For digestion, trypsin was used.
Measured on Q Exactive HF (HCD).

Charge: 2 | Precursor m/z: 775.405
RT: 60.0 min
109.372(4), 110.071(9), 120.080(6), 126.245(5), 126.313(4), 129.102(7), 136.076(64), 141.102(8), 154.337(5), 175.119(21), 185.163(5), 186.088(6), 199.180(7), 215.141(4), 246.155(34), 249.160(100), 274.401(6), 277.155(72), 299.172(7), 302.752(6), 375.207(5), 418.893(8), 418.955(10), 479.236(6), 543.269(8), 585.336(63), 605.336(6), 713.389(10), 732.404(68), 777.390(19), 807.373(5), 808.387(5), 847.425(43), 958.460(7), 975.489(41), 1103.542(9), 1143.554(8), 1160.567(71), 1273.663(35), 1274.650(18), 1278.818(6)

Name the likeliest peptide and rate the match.
IYLGQQDFPLEAR (confidence 0.99)

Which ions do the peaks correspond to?
120.080 imm. F; 136.076 imm. Y; 175.119 y_1; 186.088 internal-GQ; 246.155 y_2; 249.160 a_2; 277.155 b_2; 299.172 internal-LGQ; 479.236 y_8-H2O 2+; 543.269 y_9-H2O 2+; 585.336 y_5; 732.404 y_6; 847.425 y_7; 958.460 y_8-NH3; 975.489 y_8; 1103.542 y_9; 1143.554 y_10-NH3; 1160.567 y_10; 1273.663 y_11

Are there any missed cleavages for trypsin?
Zero missed sites.

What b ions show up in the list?
b2.

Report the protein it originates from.
Neprilysin-like 21 (Nepl21, Q9Y136), residues 203 to 215.